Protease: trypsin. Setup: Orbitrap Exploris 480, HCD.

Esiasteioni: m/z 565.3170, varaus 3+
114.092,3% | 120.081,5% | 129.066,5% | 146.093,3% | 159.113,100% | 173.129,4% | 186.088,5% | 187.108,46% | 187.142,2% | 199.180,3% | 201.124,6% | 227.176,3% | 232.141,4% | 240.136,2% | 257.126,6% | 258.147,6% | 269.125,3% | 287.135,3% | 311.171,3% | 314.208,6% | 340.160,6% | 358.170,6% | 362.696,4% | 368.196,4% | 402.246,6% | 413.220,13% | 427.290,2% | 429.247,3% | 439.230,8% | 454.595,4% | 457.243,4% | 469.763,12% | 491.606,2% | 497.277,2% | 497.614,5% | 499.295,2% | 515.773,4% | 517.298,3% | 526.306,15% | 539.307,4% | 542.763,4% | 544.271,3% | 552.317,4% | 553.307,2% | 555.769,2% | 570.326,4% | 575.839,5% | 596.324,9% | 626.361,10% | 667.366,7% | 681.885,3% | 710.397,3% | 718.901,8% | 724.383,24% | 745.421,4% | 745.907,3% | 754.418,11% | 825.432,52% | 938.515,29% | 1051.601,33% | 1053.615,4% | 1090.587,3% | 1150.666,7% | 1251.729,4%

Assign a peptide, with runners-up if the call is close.
1. SVAGQTVLITGAGHGIGR - 0.99

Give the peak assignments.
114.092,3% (n/a) | 120.081,5% (n/a) | 129.066,5% (int. AG) | 146.093,3% (n/a) | 159.113,100% (a2) | 173.129,4% (int. TV-CO) | 186.088,5% (int. GQ) | 187.108,46% (b2) | 187.142,2% (n/a) | 199.180,3% (int. LI-CO) | 201.124,6% (int. TV) | 227.176,3% (int. LI) | 232.141,4% (y2) | 240.136,2% (b3-H2O) | 257.126,6% (int. AGQ) | 258.147,6% (b3) | 269.125,3% (int. GQT-H2O) | 287.135,3% (int. GQT) | 311.171,3% (n/a) | 314.208,6% (int. TVL) | 340.160,6% (n/a) | 358.170,6% (int. AGQT) | 362.696,4% (y8 2+) | 368.196,4% (n/a) | 402.246,6% (y4) | 413.220,13% (y9 2+) | 427.290,2% (int. TVLI) | 429.247,3% (n/a) | 439.230,8% (n/a) | 454.595,4% (n/a) | 457.243,4% (n/a) | 469.763,12% (y10 2+) | 491.606,2% (n/a) | 497.277,2% (n/a) | 497.614,5% (n/a) | 499.295,2% (n/a) | 515.773,4% (n/a) | 517.298,3% (y11-H2O 2+) | 526.306,15% (y11 2+) | 539.307,4% (y5) | 542.763,4% (n/a) | 544.271,3% (b6) | 552.317,4% (n/a) | 553.307,2% (n/a) | 555.769,2% (n/a) | 570.326,4% (n/a) | 575.839,5% (y12 2+) | 596.324,9% (y6) | 626.361,10% (y13 2+) | 667.366,7% (y7) | 681.885,3% (y14-NH3 2+) | 710.397,3% (y15-NH3 2+) | 718.901,8% (y15 2+) | 724.383,24% (y8) | 745.421,4% (y16-H2O 2+) | 745.907,3% (y16-NH3 2+) | 754.418,11% (y16 2+) | 825.432,52% (y9) | 938.515,29% (y10) | 1051.601,33% (y11) | 1053.615,4% (n/a) | 1090.587,3% (n/a) | 1150.666,7% (y12) | 1251.729,4% (y13)

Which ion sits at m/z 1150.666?
What appears at m/z 1150.666 is y12, namely the last 12 residues (VLITGAGHGIGR), charge 1+.

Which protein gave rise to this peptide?
17-beta-hydroxysteroid dehydrogenase 13 (Hsd17b13, Q5M875), residues 33 to 50.

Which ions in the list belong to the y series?
y2, y4, y5, y6, y7, y8, y9, y10, y11, y12, y13, y15 and y16.